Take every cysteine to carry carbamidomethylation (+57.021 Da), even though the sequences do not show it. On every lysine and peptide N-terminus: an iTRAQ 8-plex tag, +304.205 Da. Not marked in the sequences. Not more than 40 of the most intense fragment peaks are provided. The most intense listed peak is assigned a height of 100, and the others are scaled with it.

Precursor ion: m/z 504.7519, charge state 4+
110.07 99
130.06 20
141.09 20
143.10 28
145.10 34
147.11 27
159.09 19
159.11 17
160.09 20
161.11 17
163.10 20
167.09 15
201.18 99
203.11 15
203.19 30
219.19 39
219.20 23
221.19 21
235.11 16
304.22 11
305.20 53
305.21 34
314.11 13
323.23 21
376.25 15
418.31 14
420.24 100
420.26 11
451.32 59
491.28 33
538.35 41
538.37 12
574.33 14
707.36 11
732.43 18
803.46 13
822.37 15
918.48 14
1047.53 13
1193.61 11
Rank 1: DATDDFEDAGHSK
Chance of being right: 99%
PTMs: only the fixed ones; Molecular formula: C71[13C]14H130N22[15N]2O32; Precursor error: +4.5 ppm; Intensity explained: 41%; Order not fixed by the main ion series: T3-D4, G10-H11
Peak annotations: 451.32 is y1 +K; 538.35 is y2 +S; 732.43 is y4 +GH; 803.46 is y5 +A; 918.48 is y6 +D; 1047.53 is y7 +E; 420.24 is b1 +D; 491.28 is b2 +A; 707.36 is b4 +TD; 822.37 is b5 +D; 110.07 is imm H; 305.21 is whole tag

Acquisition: The sample was prepared from Arachis hypogaea. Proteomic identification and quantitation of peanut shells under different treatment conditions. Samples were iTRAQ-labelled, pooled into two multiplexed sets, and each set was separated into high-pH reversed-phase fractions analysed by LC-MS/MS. Sample details: run type: fraction series; material: shell; extract: high-pH reversed-phase peptide fraction; itraq channels: mixed treatment conditions. The protease here was trypsin. Instrument = TripleTOF 5600.